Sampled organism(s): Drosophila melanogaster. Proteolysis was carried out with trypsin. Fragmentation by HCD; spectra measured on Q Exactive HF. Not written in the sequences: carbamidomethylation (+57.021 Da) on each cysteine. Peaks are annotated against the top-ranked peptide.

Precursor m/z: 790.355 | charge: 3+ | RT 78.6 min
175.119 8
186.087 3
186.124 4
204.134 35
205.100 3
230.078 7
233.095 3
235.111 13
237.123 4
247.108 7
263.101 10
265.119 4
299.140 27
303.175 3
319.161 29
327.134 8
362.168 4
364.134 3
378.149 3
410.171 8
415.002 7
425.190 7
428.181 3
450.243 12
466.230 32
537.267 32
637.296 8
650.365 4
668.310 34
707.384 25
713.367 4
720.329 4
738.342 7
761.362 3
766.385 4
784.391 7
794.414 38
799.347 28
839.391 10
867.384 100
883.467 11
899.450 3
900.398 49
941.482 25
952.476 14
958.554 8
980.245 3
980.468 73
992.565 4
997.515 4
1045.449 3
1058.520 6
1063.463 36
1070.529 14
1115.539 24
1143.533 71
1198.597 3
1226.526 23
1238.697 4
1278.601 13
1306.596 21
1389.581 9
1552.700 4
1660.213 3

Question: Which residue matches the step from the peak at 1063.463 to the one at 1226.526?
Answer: Difference 163.063, in line with tyrosine (Y) (residue mass 163.063).

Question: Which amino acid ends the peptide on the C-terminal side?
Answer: Lysine, i.e. K.

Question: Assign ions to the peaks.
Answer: y2 at 204.13 | y3 at 319.16 | y4 at 466.23 | y5 at 537.27 | y6 at 668.31 | y7 at 799.35 | y8 at 900.40 | y9 at 1063.46 | y10 at 1226.53 | y11 at 1389.58 | b5 at 637.30 | b6 at 738.34 | b7 at 867.38 | b8 at 980.47 | b9 at 1143.53 | b10 at 1306.60 | y2-H2O at 186.12 | y9-H2O at 1045.45 | b6-H2O at 720.33 | b7-H2O²⁺ at 425.19 | b12-H2O at 1552.70 | a7 at 839.39 | a8 at 952.48 | a9 at 1115.54 | a10 at 1278.60 | internal TM-CO at 205.10 | internal TM at 233.10 | internal TY-CO at 237.12 | internal TY-H2O at 247.11 | internal TY at 265.12 | internal YY-CO at 299.14 | internal YY at 327.13 | internal TMM at 364.13 | internal YYT-H2O at 410.17 | internal YYT at 428.18

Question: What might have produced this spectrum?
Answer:
1. DRTTYTELYYYTMMAFDGK (prob. 99%)
Likely co-fragmented peptide: DFVLHTAVNDGQEFSGSIFQR/3 at m/z 789.72, with y1 at 175.12 | b2 at 263.10 | y2 at 303.18 | b3 at 362.17 | y3 at 450.24 | y5 at 650.37 | y6 at 707.38 | b6 at 713.37 | y7 at 794.41 | b8 at 883.47 | y8 at 941.48 | b9 at 997.52 | y9 at 1070.53